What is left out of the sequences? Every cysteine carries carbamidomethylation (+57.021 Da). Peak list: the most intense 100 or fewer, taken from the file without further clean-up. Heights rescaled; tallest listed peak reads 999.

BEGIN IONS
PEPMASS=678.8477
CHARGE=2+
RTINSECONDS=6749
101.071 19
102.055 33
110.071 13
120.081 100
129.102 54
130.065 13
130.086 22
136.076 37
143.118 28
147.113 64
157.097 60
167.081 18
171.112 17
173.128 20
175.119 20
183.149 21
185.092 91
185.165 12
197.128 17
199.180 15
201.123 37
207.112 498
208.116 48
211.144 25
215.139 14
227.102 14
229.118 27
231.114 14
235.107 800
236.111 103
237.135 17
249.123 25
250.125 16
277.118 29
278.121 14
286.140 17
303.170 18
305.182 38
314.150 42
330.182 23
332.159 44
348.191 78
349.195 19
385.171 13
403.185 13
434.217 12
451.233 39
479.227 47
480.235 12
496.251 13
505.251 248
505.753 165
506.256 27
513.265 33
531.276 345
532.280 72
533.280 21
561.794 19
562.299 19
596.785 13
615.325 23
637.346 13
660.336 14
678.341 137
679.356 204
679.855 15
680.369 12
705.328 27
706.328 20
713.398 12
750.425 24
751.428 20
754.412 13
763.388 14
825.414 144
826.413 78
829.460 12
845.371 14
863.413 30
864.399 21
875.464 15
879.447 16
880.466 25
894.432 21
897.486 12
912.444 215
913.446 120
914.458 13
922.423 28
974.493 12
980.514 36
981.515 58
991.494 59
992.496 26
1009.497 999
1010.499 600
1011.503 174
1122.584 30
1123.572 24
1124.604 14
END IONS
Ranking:
#1 SFIPSFFPEGTK (confidence 99%)
PTMs: none
Monoisotopic mass: 1355.6762 Da
Intensity explained: 81%
Backbone bonds with an ion: 7 of 11
Observed mass: 1355.681 Da
Labelled peaks: 147.11 y1, 305.18 y3, 531.28 y5, 825.41 y7, 912.44 y8, 1009.50 y9, 505.25 y9^2, 1122.58 y10, 561.79 y10^2, 235.11 b2, 348.19 b3, 129.10 y1-H2O, 130.09 y1-NH3, 513.27 y5-H2O, 660.34 y6-H2O, 894.43 y8-H2O, 991.49 y9-H2O, 496.25 y9-H2O^2, 330.18 b3-H2O, 207.11 a2, 157.10 internal-PS-CO, 167.08 internal-PS-H2O, 183.15 internal-IP-CO, 185.09 internal-PS, 211.14 internal-IP, 227.10 internal-PE, 314.15 internal-PSF-H2O, 332.16 internal-PSF, 385.17 internal-PEGT, 479.23 internal-PSFF, 705.33 internal-PSFFPE, 102.06 imm E, 120.08 imm F, 208.12 a2 iso1, 236.11 b2 iso1, 349.20 b3 iso1, 480.24 internal-PSFF iso1, 505.75 y9^2 iso1, 506.26 y9^2 iso2, 532.28 y5 iso1, 533.28 y5 iso2, 562.30 y10^2 iso1, 706.33 internal-PSFFPE iso1, 826.41 y7 iso1, 913.45 y8 iso1, 992.50 y9-H2O iso1, 1010.50 y9 iso1, 1011.50 y9 iso2

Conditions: Peptides were generated by digestion with trypsin. For these measurements the instrument was Orbitrap Exploris 480 and fragmentation was done by HCD.